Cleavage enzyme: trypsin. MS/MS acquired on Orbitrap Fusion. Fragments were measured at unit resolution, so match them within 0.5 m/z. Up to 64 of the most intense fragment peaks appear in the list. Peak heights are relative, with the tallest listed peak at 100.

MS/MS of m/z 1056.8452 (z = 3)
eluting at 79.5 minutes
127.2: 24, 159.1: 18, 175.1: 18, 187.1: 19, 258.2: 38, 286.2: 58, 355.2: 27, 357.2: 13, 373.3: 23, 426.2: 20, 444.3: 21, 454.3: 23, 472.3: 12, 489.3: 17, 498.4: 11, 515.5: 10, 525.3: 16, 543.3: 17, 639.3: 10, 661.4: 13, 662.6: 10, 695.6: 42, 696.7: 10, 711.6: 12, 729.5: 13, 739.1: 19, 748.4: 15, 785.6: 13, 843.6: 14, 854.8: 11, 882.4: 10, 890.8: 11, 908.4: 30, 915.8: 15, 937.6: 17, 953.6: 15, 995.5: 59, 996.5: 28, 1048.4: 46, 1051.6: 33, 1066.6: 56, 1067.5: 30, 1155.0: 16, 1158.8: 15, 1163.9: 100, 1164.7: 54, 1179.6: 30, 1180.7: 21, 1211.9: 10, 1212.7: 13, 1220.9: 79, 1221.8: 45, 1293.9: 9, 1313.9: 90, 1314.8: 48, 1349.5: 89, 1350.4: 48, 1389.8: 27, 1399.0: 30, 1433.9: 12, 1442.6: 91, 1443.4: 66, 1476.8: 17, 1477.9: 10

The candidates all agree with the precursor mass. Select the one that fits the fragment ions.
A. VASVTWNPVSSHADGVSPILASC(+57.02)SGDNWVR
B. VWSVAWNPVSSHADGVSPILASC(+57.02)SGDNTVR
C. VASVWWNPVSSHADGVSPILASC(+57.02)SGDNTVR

B, VWSVAWNPVSSHADGVSPILASC(+57.02)SGDNTVR.

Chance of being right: 99%
What each peak is: 159.1 W immonium | 175.1 y1 | 258.2 a2 | 286.2 b2 | 355.2 b3-H2O | 373.3 b3 | 444.3 a4 | 454.3 b4-H2O | 472.3 b4 | 489.3 y4 | 498.4 y9(2+) | 515.5 a5 | 525.3 b5-H2O | 543.3 b5 | 661.4 y6 | 695.6 y13(2+) | 711.6 b13(2+) or b6-H2O | 729.5 b6 | 739.1 y14(2+) | 748.4 y7 | 843.6 b7 | 890.8 b17(2+) | 908.4 y8 | 995.5 y9 | 996.5 y9 iso1 | 1066.6 y10 | 1067.5 y10 iso1 | 1163.9 y23(2+) | 1179.6 y11 | 1180.7 y11 iso1 | 1220.9 y24(2+) | 1313.9 y25(2+) | 1349.5 y26(2+) | 1389.8 y13 | 1399.0 y27(2+) | 1442.6 y28(2+) | 1476.8 y14 | 1477.9 y14 iso1